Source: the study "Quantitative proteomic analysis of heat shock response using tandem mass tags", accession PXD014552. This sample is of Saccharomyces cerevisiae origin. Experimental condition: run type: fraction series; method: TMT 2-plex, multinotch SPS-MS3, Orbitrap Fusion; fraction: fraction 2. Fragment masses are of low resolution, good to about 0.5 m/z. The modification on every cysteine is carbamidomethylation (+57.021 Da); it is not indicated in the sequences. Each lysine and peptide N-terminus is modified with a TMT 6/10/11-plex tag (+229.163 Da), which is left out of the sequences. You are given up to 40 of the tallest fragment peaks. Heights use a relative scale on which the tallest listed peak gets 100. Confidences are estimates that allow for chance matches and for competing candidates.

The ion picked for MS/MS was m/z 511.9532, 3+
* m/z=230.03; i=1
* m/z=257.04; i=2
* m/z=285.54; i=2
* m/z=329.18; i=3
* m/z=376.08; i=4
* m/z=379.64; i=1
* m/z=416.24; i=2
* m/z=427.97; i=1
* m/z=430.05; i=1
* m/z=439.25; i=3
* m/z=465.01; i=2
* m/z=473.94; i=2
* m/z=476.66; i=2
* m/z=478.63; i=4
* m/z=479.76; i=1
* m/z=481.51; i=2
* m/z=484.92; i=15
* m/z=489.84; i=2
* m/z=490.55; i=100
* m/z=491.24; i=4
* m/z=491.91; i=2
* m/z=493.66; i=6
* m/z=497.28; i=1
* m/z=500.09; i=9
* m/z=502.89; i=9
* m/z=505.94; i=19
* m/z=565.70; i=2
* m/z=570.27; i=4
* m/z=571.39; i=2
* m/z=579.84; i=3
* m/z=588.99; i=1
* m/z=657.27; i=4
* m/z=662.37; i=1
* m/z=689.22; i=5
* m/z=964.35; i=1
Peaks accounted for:
- 376.08: y1
- 257.04: y2(2+)
- 570.27: y3
- 657.27: y4
- 329.18: b1
- 439.25: b6(2+)
- 579.84: b9(2+)
- 505.94: prec-18(3+)
- 571.39: y3 13C
Peptide call: VVSM(ox)NTSGHK
Estimated confidence: almost certain, 99%
Not ruled out: none
Theoretical neutral mass: 1532.8387 Da; Error: -0.6 ppm; Source protein: Glutamate decarboxylase (GAD1, Q04792); Location: 309-318; Taxon: Saccharomyces cerevisiae; Neutral mass: 1532.838 Da